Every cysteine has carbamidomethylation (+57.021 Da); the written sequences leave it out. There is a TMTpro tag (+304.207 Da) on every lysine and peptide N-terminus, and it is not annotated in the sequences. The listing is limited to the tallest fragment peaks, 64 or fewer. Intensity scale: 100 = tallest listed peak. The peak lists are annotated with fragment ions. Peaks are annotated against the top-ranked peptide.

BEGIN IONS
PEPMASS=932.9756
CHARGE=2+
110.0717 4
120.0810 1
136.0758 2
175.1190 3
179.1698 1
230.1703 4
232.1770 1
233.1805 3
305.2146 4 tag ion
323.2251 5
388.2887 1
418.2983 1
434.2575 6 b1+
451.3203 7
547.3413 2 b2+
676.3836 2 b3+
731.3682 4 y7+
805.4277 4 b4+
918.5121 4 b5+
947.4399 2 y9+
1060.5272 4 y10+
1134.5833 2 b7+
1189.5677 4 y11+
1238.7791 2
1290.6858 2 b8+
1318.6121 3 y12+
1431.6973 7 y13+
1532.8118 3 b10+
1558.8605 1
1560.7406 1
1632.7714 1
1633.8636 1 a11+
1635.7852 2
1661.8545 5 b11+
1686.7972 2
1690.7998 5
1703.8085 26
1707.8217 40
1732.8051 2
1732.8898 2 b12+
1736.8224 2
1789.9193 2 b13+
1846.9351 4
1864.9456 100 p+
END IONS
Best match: ELEEISERLEEAGG - 50%; alternatively ELEELSERLEEAGG - 50%
I/L variants: identical fragment masses.

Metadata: Species sampled: Python bivittatus. The proteins underwent trypsin digestion. Acquired on Q Exactive HF-X. These are deconvoluted peaks, so an ion of higher charge, the precursor included, can appear at its 1+ m/z.